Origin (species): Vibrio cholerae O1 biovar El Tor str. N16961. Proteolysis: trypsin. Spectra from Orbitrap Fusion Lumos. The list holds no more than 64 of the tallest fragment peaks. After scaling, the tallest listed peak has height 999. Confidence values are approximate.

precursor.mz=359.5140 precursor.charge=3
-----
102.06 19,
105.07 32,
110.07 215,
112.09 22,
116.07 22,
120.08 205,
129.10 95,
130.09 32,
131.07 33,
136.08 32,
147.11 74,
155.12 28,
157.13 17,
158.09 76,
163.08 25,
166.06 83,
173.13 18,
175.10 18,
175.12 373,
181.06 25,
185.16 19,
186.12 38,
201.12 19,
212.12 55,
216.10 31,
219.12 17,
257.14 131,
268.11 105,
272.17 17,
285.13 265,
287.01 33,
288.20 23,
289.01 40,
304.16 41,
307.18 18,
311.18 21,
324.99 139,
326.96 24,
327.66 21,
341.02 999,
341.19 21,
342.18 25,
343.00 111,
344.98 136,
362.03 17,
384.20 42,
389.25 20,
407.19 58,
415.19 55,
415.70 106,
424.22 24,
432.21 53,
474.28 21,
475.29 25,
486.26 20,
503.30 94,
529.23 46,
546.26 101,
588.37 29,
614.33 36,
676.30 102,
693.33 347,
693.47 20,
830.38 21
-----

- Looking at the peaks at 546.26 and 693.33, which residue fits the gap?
  They sit 147.07 apart, and that matches phenylalanine (F) (residue mass 147.07).

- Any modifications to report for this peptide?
  No, none to report.

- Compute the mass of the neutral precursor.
  1075.520 Da, i.e. (m/z − 1.00728) × 3.

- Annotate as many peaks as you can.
  175.12 (y1), 693.33 (y5), 110.07 (immonium H), 120.08 (immonium F), 415.70 (y6^2), 676.30 (y5-NH3), 546.26 (y4), 158.09 (y1-NH3), 407.19 (y6-NH3^2), 415.19 (y3-NH3), 529.23 (y4-NH3), 384.20 (b3), 304.16 (y2), 112.09 (immonium R-NH3), 102.06 (immonium E)

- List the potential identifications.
  VFHFNQER
Certainty: 0.99

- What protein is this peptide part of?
  DNA gyrase subunit B (gyrB, Q9KVX3), residues 240 to 247.

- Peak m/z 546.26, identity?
  The ion y4 accounts for m/z 546.26: the last 4 residues (NQER), charge 1+.

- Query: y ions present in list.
  y1, y2, y4, y5 and y6.